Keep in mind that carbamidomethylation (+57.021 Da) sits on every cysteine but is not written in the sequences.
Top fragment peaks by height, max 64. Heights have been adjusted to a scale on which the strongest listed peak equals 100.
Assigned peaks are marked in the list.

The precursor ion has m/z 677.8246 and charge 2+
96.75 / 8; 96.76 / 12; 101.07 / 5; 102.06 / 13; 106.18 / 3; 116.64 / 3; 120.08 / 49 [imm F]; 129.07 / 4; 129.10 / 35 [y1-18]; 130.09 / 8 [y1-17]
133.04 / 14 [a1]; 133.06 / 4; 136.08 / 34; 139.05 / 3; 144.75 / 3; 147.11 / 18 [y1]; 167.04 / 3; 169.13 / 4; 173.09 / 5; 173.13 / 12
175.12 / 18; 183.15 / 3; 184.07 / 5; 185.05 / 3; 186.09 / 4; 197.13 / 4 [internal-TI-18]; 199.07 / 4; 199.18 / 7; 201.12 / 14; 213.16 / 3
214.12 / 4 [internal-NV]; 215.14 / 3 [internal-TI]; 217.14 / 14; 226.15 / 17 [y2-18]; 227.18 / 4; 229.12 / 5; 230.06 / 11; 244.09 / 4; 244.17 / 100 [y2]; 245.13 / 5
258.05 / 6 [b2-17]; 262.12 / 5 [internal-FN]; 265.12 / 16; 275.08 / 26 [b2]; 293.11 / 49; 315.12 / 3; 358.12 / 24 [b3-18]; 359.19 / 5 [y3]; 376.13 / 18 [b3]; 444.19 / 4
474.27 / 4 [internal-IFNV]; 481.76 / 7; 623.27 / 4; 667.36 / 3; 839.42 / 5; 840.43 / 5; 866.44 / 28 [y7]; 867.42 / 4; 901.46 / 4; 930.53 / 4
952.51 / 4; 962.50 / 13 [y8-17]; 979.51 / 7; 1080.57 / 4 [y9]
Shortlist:
1. CNTIFNVFDPK: 0.99
Calculated mass: 1353.6387 Da; Error: -3.0 ppm; Explained intensity: 53%; Bonds covered: 6 of 10; Order not fixed by the main ion series: C1-N2, F5-F8

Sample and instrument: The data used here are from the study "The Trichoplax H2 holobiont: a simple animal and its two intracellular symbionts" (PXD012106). The sample analysed here came from Trichoplax sp. H2. Peptides were generated by digestion with trypsin. Precursors were fragmented using HCD; instrument: Q Exactive.